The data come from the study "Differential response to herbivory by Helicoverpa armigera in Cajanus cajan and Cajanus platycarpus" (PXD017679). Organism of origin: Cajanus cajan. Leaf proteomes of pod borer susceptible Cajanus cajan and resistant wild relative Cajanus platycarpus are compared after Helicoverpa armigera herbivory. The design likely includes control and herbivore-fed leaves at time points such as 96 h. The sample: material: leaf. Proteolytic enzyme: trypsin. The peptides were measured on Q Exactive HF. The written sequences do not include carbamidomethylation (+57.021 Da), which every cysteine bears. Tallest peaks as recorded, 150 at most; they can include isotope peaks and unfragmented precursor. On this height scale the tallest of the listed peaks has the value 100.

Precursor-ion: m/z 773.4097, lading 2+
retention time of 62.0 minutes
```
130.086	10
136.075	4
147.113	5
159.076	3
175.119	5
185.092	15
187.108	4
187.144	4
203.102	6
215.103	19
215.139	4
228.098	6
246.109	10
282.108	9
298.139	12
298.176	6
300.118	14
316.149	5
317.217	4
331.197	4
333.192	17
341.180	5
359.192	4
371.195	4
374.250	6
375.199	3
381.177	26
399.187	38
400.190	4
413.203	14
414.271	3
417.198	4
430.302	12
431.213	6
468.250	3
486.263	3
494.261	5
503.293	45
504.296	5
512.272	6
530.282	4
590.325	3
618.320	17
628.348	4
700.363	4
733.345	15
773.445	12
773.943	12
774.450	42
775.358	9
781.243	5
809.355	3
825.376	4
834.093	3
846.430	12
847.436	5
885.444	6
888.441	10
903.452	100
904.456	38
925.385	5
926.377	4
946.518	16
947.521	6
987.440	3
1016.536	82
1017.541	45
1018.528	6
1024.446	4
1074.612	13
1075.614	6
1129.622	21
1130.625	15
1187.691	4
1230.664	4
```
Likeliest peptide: VDTTILGLDDERAK
Confidence in the match: high
Mods: none | Protein match: Glucose-1-phosphate adenylyltransferase (KK1_006153, A0A151U2M6) | Neutral mass: 1544.805 Da | Order taken from the database: V1-D2, R12-A13
Matched peaks:
130.086  y1-NH3
147.113  y1
185.092  int(TT-H2O)
187.108  a2
187.144  int(TI-CO)
203.102  int(TT)
215.103  b2
215.139  int(TI)
298.139  b3-H2O
316.149  b3
374.250  y3
399.187  b4-H2O
400.190  b4-H2O isotope
417.198  b4
431.213  int(DTTI)
486.263  y4-NH3
503.293  y4
504.296  y4 isotope
512.272  b5-H2O
530.282  b5
618.320  y5
700.363  b13 2+
733.345  y6
846.430  y7
847.436  y7 isotope
885.444  y8-H2O
903.452  y8
904.456  y8 isotope
1016.536  y9
1017.541  y9 isotope
1129.622  y10
1130.625  y10 isotope
1230.664  y11